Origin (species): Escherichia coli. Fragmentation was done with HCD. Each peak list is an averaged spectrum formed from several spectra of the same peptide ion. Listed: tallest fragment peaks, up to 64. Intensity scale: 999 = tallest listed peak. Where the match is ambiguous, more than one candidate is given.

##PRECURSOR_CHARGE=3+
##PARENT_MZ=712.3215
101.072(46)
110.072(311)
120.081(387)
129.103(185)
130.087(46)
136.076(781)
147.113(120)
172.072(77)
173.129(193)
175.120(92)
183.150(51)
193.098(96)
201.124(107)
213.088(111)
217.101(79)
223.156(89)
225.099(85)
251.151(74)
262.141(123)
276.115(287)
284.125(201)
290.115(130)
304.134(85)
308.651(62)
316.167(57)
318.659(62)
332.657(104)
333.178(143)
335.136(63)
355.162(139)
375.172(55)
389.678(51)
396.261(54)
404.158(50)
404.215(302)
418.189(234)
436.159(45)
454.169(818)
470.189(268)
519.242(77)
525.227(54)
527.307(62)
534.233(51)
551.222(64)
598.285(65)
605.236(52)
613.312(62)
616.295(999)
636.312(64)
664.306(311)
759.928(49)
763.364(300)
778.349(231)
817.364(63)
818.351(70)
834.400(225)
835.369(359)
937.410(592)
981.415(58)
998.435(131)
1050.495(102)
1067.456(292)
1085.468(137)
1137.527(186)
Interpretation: HSDNPLNGYSICAFPDAADK (high)
Chemical formula: C92H135N25O32S
Residues whose order the peaks leave open: H1-S2, D3-N4
Ions assigned: 110.07 = imm H, 120.08 = imm F, 129.10 = y1-H2O, 130.09 = y1-NH3, 136.08 = imm Y, 147.11 = y1, 172.07 = internal NG, 173.13 = internal SI-CO, 201.12 = internal SI, 213.09 = internal PD, 217.10 = internal IC, 225.10 = b2, 262.14 = y2, 276.12 = b5++, 284.13 = internal PDA, 304.13 = internal SIC, 308.65 = y6++, 316.17 = internal AFP, 332.66 = b6++, 333.18 = y3, 335.14 = internal NGY, 355.16 = internal PDAA, 375.17 = internal SICA, 389.68 = b7++, 404.22 = y4, 418.19 = b8++, 436.16 = b4-H2O, 454.17 = b4, 470.19 = internal PDAAD, 519.24 = y5, 534.23 = b10-H2O++, 551.22 = b5, 598.29 = y6-H2O, 616.30 = y6, 636.31 = a6, 664.31 = b6, 763.36 = y7, 778.35 = b7, 817.36 = b8-H2O, 818.35 = b8-NH3, 834.40 = y8, 835.37 = b8, 937.41 = y9, 981.42 = b9-NH3, 998.44 = b9, 1050.50 = y10, 1067.46 = b10-H2O, 1085.47 = b10, 1137.53 = y11